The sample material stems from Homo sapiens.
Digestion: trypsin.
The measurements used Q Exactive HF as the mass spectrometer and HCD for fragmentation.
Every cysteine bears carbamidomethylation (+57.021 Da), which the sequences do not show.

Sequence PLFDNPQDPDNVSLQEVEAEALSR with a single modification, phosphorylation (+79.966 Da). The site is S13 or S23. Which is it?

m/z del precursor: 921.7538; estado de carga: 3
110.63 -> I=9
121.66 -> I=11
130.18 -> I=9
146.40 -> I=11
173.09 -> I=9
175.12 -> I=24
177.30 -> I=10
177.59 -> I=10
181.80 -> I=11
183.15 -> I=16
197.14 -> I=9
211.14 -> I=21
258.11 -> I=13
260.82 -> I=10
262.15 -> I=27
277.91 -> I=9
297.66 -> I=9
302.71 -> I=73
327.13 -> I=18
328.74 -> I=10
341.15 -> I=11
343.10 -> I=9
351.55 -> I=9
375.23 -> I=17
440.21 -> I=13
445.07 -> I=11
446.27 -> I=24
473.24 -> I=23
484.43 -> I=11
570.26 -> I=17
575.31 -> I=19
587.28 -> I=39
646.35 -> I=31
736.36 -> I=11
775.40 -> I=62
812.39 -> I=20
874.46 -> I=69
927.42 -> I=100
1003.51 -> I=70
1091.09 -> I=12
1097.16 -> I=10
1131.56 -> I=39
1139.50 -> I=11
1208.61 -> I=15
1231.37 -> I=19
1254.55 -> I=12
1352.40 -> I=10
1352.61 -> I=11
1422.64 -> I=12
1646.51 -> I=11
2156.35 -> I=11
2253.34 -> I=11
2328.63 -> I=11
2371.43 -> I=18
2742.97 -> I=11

y7 at 775.40, y8 at 874.46 and y9 at 1003.51 can be matched with the modification on S13, but not with it on S23. Assigned site S13: PLFDNPQDPDNVS(ph)LQEVEAEALSR.

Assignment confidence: 99%
Marked peaks: [(927.42, "b8"), (1003.51, "y9"), (874.46, "y8"), (775.40, "y7"), (1131.56, "y10"), (587.28, "b5"), (646.35, "y6"), (262.15, "y2"), (175.12, "y1"), (446.27, "y4"), (473.24, "b4"), (211.14, "b2"), (812.39, "b7"), (575.31, "y5"), (327.13, "int DNP"), (570.26, "b5-NH3"), (375.23, "y3"), (183.15, "a2"), (258.11, "int QE"), (1139.50, "b10"), (341.15, "int PQD"), (1352.61, "b12")]